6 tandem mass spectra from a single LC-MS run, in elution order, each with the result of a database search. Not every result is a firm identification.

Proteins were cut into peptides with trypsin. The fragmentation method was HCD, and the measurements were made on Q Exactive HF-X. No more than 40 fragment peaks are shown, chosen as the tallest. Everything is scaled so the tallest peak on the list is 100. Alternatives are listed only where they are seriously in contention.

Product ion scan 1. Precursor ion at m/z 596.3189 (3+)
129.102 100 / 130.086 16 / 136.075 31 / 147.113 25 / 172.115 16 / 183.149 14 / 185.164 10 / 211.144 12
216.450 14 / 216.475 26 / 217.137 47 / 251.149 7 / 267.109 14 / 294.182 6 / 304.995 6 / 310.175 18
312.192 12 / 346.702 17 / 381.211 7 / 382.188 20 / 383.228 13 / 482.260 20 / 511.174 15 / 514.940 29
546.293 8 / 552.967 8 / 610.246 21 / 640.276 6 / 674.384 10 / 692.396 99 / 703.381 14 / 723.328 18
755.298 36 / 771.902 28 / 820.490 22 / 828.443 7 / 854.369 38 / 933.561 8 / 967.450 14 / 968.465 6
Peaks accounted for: none
Interpretation: unknown

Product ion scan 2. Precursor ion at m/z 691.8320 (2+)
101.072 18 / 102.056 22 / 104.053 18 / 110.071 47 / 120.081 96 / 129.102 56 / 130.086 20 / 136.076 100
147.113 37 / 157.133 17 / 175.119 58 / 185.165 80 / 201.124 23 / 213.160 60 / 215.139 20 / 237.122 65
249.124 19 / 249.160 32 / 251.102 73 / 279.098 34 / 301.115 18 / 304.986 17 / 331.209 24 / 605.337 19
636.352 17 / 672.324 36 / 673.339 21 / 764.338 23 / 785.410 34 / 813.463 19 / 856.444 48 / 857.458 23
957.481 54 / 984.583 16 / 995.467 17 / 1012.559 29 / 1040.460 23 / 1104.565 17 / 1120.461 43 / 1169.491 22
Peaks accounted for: y1+ +K at 147.11, y6+ at 764.34, y9+ +EFE at 1169.49, b2+ +VL at 213.16, y1-H2O+ at 129.10, y1-NH3+ at 130.09, a2+ at 185.17, imm(E) at 102.06, imm(M) at 104.05, imm(H) at 110.07, imm(F) at 120.08
Interpretation: VLEFESMDHFK at M+1
Conf.: 0.70
Competing matches: other (prob. 0.30)

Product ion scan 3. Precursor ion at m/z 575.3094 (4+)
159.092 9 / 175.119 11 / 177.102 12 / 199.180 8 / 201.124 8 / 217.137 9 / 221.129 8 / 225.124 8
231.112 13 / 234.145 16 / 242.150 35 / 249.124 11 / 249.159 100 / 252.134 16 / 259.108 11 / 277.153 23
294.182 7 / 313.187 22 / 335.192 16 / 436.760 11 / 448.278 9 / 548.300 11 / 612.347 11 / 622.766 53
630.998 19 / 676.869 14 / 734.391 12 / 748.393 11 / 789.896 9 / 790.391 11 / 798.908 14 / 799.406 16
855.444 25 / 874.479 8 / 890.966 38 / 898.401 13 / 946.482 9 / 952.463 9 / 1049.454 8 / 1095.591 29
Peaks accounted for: y2+ +SK at 234.15, y3+ +T at 335.19, y4+ +I at 448.28, y6+ +HY at 748.39, y9+ +PHL at 1095.59, y9++ at 548.30, y10++ +K at 612.35, y11++ +E at 676.87, y13++ +ED at 798.91, y14++ +I at 855.44, y15++ +A at 890.97, y3-H2O++ at 159.09, y13-H2O++ at 789.90, y13-NH3++ at 790.39, y13++ isotope at 799.41
Interpretation: C[+57.0215]ILKAIEDEKPHLHYITSK at M+3
Conf.: 0.90
Competing matches: none in contention
Chemical formula: C103H167N27O30S; Order not fixed by the main ion series: C1-K4, E7-D8, P11-L13, H14-Y15, S18-K19

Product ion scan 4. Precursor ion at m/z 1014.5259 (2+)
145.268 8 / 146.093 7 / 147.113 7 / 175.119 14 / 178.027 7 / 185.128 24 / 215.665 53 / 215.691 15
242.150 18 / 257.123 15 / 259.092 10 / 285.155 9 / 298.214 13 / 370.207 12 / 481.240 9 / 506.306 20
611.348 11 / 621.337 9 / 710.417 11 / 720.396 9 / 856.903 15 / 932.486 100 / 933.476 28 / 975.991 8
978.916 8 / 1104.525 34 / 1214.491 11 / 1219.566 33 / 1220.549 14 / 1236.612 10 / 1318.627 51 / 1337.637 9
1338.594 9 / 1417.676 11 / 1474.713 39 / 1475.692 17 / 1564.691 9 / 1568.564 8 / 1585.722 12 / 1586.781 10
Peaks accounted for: y1+ +R at 175.12, y5+ at 621.34, y6+ +V at 720.40, y8+ +PD at 932.49, y10+ +GD at 1104.53, y11+ +D at 1219.57, y12+ +V at 1318.63, y13+ +V at 1417.68, y14+ +G at 1474.71, b2+ +AL at 185.13, b3+ +I at 298.21, b6+ +QQG at 611.35, b7+ +V at 710.42, y15-NH3+ at 1585.72, y16-H2O++ at 856.90, internal IQ at 242.15, internal QQ at 257.12, internal QGV at 285.16, internal IQQ at 370.21
Interpretation: ALIQQGVVDGDPDVD[+14.0157]AVFR
Conf.: 0.65
Competing matches: ALIQQGVVDGDPDVDAVFR[+14.0157] (prob. 0.05); other (prob. 0.30)

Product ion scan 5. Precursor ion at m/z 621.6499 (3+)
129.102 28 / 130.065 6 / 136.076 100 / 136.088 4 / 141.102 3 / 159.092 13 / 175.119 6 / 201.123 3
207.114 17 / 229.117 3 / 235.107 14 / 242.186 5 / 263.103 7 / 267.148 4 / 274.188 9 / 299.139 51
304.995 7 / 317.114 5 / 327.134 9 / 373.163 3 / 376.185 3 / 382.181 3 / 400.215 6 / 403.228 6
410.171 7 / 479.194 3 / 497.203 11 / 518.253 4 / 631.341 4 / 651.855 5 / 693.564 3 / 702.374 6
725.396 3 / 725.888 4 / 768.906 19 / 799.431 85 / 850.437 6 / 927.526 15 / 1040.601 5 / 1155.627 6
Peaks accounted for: none
Interpretation: no peptide assigned

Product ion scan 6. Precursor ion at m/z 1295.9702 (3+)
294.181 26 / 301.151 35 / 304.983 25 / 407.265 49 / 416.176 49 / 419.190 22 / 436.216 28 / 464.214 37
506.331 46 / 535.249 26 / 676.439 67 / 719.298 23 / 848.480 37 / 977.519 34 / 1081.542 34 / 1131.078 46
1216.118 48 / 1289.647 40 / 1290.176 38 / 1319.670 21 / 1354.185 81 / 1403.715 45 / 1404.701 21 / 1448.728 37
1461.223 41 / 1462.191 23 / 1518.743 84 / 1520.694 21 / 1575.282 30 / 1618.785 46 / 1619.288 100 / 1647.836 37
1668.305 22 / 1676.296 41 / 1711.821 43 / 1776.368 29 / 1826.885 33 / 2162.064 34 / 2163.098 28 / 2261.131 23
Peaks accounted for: y2+ +FK at 294.18, y3+ +L at 407.27, y4+ +V at 506.33, y20+ at 2162.06, y20++ at 1081.54, y21+ +V at 2261.13, y21++ at 1131.08, y23++ +GI at 1216.12, y24++ +F at 1289.65, y25++ +E at 1354.19, y26++ +V at 1403.72, y27++ +D at 1461.22, y28++ +D at 1518.74, y29++ +I at 1575.28, b8-H2O+ at 719.30
Interpretation: AYTSAADGIDDVEFGIVSNADIAKEN[+0.9840]EVEGNAIVLFK
Conf.: 0.30
Competing matches: AYTSAADGIDDVEFGIVSN[+0.9840]ADIAKENEVEGNAIVLFK (prob. 0.30); AYTSAADGIDDVEFGIVSNADIAKENEVEGN[+0.9840]AIVLFK (prob. 0.25); other (prob. 0.15)